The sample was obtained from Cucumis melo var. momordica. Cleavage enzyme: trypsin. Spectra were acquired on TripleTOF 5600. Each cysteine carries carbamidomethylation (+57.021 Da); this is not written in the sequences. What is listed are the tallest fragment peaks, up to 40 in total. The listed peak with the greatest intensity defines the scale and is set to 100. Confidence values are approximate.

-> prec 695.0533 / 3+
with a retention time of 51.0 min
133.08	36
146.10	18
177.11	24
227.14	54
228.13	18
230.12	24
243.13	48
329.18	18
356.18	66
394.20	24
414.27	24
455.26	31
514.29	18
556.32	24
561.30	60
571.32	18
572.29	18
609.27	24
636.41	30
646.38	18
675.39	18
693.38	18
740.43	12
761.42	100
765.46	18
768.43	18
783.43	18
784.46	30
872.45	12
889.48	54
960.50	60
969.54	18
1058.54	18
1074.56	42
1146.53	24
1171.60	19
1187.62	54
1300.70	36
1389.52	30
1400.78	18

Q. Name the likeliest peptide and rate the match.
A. (+42.01)-ALEVTQVLLNAQSIDATVR [very high]

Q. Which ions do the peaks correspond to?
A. 561.30 (y5); 761.42 (y7); 889.48 (y8); 960.50 (y9); 1074.56 (y10); 1187.62 (y11); 1300.70 (y12); 227.14 (b2); 356.18 (b3); 455.26 (b4); 783.43 (b7); 329.18 (y6-NH3++); 872.45 (y8-NH3); 228.13 (QV internal); 243.13 (LE internal)